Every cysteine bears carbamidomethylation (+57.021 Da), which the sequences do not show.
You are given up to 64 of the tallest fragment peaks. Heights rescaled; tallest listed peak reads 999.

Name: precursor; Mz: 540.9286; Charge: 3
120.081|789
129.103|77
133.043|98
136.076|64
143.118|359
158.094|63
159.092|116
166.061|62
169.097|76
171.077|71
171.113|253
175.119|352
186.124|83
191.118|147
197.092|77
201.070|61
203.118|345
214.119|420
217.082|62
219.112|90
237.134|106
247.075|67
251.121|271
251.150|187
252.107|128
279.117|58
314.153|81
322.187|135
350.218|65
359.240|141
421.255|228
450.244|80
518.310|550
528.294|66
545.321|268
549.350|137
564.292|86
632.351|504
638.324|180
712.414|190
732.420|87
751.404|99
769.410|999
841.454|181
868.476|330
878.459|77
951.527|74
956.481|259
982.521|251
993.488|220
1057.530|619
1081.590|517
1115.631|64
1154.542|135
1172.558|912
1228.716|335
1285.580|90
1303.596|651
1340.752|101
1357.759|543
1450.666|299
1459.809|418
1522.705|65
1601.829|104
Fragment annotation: 120.081 = immonium F, 136.076 = immonium Y, 143.118 = a_2, 158.094 = y_1-NH3, 171.113 = b_2, 175.119 = y_1, 322.187 = y_2, 421.255 = y_3, 549.350 = y_4, 712.414 = y_5, 841.454 = y_6, 956.481 = y_7, 1057.530 = y_8, 1154.542 = y_9-H2O, 1172.558 = y_9, 1285.580 = y_10-H2O, 1303.596 = y_10, 1450.666 = y_11
Candidates, best first: {"VAFMDTDEYKVFR": "almost certain"}
Modified residues: none; Formula: C74H109N17O22S; Theoretical neutral mass: 1619.7654 Da; Precursor error: -0.9 ppm; Explained intensity: 39%; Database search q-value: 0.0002; Observed mass: 1619.764 Da; Residues whose order the peaks leave open: V1-A2

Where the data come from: The sample derives from Nematostella vectensis. Proteins were cut into peptides with trypsin. Mass spectrometer used: Q Exactive. Where isotope peaks gave a fragment's charge, it was converted to its singly charged m/z.